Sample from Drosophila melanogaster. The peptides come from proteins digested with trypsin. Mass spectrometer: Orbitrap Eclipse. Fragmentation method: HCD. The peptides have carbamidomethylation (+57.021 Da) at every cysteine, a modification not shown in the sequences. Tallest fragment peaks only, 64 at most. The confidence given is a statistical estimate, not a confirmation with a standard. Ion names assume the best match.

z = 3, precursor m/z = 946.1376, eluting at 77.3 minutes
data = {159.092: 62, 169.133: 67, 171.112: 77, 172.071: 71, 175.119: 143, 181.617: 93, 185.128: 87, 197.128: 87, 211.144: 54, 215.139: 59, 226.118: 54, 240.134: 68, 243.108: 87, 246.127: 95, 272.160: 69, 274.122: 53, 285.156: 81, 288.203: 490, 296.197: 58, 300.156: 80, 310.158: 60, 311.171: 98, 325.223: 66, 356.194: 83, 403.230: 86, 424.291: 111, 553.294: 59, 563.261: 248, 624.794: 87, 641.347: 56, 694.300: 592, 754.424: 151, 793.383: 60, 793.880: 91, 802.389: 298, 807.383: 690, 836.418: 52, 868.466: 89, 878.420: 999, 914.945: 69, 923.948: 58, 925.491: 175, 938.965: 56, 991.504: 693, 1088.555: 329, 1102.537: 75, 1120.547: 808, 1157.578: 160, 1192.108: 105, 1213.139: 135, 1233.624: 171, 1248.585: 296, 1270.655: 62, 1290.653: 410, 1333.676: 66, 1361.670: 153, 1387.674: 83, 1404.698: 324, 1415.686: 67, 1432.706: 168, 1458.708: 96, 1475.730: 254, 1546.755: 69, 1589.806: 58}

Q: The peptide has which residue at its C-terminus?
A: Arginine (R)

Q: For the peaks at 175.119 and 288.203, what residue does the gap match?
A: Taking the difference yields 113.084, in agreement with leucine or isoleucine (L/I), residue mass 113.084.

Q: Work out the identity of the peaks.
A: 175.119 (y1), 288.203 (y2), 403.230 (y3), 563.261 (y4), 694.300 (y5), 807.383 (y6), 878.420 (y7), 991.504 (y8), 1120.547 (y9), 1233.624 (y10), 1290.653 (y11), 1404.698 (y12), 1475.730 (y13), 325.223 (b3), 424.291 (b4), 641.347 (b6), 754.424 (b7), 868.466 (b8), 925.491 (b9), 1088.555 (b10), 1248.585 (b11), 624.794 (b11++), 1361.670 (b12), 1432.706 (b13), 1546.755 (b14), 802.389 (b15++), 1102.537 (y9-H2O), 1387.674 (y12-NH3), 1458.708 (y13-NH3), 1415.686 (b13-NH3), 793.383 (b15-H2O++), 793.880 (b15-NH3++), 914.945 (b17-NH3++), 1333.676 (a12), 169.133 (int PV-CO), 171.112 (int GI), 172.071 (int NG), 185.128 (int IA), 197.128 (int PV), 243.108 (int ANG), 246.127 (int CI-CO), 274.122 (int CI), 285.156 (int GIN), 296.197 (int PVV), 300.156 (int GLE), 356.194 (int IANG)

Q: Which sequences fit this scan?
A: KPVVCGINGYCIANGLELALMCDLR
Estimated probability: 99%
Other candidates: none in contention

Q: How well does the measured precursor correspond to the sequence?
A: The error is +0.2 ppm, given a calculated m/z of 946.1374.

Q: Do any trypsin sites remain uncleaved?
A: Zero missed sites.